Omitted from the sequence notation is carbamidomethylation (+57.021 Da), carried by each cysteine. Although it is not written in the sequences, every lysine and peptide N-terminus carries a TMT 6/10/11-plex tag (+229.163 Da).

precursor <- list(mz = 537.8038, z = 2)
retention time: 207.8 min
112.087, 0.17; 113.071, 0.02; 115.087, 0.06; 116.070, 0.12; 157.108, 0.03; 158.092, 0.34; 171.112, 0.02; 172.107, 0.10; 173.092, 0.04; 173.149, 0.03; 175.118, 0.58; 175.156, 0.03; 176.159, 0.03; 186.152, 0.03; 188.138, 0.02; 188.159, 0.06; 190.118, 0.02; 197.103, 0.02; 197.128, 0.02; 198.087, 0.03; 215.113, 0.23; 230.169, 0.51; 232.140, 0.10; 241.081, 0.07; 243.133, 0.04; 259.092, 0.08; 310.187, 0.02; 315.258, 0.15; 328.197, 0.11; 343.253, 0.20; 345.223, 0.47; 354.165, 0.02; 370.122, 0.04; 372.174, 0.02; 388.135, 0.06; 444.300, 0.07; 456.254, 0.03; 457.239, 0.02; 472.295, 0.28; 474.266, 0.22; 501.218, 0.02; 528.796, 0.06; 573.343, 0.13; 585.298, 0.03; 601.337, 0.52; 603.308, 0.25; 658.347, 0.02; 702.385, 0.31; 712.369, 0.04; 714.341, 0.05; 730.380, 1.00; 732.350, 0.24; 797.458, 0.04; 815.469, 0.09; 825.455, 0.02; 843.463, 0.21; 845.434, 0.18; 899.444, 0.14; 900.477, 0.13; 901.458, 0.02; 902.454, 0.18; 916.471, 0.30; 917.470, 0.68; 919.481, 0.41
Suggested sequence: LEEELGR (confidence 99%)
Mods: only the fixed ones; Calculated monoisotopic mass: 1073.5920 Da; Error: +1.0 ppm; Bonds covered: 6 of 6; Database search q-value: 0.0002
Fragment annotation:
- 112.087: imm R-NH3
- 157.108: y1-H2O
- 158.092: y1-NH3
- 171.112: LG internal
- 175.118: y1
- 215.113: y2-NH3
- 230.169: intact tag
- 232.140: y2
- 241.081: EE-H2O internal
- 243.133: EL internal
- 259.092: EE internal
- 315.258: a1
- 328.197: y3-NH3
- 343.253: b1
- 345.223: y3
- 354.165: EEL-H2O internal
- 370.122: EEE-H2O internal
- 372.174: EEL internal
- 388.135: EEE internal
- 444.300: a2
- 456.254: y4-H2O
- 457.239: y4-NH3
- 472.295: b2
- 474.266: y4
- 501.218: EEEL internal
- 528.796: parent-H2O++
- 573.343: a3
- 585.298: y5-H2O
- 601.337: b3
- 603.308: y5
- 702.385: a4
- 712.369: b4-H2O
- 714.341: y6-H2O
- 730.380: b4
- 732.350: y6
- 815.469: a5
- 825.455: b5-H2O
- 843.463: b5
- 900.477: b6

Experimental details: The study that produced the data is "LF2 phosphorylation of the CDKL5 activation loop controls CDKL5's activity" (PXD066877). The origin of the sample is Chlamydomonas reinhardtii. Sample conditions: method: TMT 6-plex, Q Exactive Plus. The digesting enzyme was trypsin. Fragmentation method: HCD.